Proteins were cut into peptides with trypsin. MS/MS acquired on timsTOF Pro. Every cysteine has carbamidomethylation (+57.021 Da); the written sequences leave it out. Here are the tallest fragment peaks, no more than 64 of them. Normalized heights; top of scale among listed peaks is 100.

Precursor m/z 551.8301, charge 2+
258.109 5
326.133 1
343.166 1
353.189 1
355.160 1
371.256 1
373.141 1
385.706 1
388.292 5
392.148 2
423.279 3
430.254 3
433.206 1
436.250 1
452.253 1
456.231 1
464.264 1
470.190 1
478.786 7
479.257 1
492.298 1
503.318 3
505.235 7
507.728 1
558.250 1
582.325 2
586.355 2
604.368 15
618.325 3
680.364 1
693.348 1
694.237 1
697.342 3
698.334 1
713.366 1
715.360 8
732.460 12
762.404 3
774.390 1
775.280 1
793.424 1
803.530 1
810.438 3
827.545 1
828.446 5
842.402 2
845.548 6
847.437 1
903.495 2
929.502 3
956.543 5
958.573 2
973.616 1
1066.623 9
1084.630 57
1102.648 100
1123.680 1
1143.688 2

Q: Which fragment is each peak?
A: {"y(3) +LKK": 388.292, "y(4) +D": 503.318, "y(5) +T": 604.368, "y(6) +K": 732.460, "y(7) +L": 845.548, "y(7)++": 423.279, "y(8) +Q": 973.616, "b(2) +EQ": 258.109, "b(6)": 715.360, "b(7) +L": 828.446, "b(8) +K": 956.543, "y(5)-H2O": 586.355, "y(7)-H2O": 827.545, "y(8)-NH3++": 478.786, "b(5)-H2O": 582.325, "b(6)-NH3": 698.334, "b(7)-H2O": 810.438, "precursor": 1102.648}

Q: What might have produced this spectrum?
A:
1. EQLKTDLKK [99%]

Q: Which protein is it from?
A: Luciferase-like monooxygenase (Fjoh_1983, A5FIF4), residues 288 to 296.

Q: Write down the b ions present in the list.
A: b2, b6, b7 and b8.

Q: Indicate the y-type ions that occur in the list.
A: y3, y4, y5, y6, y7 and y8.